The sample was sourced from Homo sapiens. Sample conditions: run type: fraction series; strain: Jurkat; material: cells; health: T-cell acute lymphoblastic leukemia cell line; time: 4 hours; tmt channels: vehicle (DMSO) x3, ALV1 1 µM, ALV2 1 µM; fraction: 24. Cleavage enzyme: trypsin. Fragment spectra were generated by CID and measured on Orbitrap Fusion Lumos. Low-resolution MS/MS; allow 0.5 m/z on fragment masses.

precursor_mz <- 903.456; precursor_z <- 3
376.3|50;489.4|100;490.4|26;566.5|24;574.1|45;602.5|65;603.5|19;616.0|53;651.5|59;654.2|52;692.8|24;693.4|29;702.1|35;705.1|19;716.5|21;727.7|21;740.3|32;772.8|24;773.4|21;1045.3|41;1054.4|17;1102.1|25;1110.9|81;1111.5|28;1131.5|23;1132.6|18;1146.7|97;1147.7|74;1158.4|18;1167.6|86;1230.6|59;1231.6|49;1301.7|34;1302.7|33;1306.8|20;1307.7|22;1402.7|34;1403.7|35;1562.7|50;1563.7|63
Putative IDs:
1. (tmt)-EDLENGEDVATC(cam)PSC(cam)SLIIK(tmt) - 90%
Mods: a TMT 6/10/11-plex tag on the N-terminus, carbamidomethylation on C12, carbamidomethylation on C15 and a TMT 6/10/11-plex tag on K20; Molecular formula: C108[13C]8H192N26[15N]2O41S2; Calculated mass: 2707.3450 Da; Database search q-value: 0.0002; Taxon: Homo sapiens; Precursor neutral mass: 2707.346 Da
Peak assignments:
y2 489.4
y8 1146.7
b18^2+ 1110.9
y8 isotope 1147.7
y3 602.5
b9 1230.6
b10^2+ 651.5
y1 376.3
b12 1562.7
b9 isotope 1231.6
y8^2+ 574.1
b11 isotope 1403.7
b11^2+ 702.1
b10 1301.7
b11 1402.7
b10 isotope 1302.7
y11^2+ 740.3
y2 isotope 490.4
b8^2+ 566.5
b11-H2O^2+ 692.8
b12-H2O^2+ 772.8
b8 1131.5
b4 716.5
y9 1306.8
y3 isotope 603.5
b8 isotope 1132.6
b17^2+ 1054.4